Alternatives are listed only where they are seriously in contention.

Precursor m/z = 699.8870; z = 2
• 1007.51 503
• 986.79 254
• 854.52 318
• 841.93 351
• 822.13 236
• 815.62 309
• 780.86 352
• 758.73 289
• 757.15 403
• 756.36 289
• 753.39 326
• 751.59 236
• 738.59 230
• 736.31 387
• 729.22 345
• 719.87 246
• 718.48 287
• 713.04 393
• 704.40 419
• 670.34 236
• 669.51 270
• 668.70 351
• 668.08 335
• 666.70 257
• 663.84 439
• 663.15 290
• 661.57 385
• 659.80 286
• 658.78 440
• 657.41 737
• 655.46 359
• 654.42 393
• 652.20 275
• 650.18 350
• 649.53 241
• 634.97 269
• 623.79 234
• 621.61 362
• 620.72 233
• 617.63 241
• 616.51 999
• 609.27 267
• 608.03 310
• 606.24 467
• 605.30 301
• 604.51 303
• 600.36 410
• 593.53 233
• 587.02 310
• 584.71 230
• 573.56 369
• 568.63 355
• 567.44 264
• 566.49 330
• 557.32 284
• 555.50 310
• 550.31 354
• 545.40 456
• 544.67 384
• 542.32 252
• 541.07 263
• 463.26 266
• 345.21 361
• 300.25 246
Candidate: no confident match

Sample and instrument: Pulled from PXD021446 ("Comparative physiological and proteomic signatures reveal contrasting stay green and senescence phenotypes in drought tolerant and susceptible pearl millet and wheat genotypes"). The study covers Triticum aestivum and [Pennisetum] glaucum subsp. monodii. Experimental condition: extract: total protein, SDS-PAGE pre-fractionated, in-gel tryptic digest. Proteins were proteolysed with trypsin. Spectra from LTQ Orbitrap Elite, fragmentation method CID. Fragment m/z values are accurate only to about 0.5.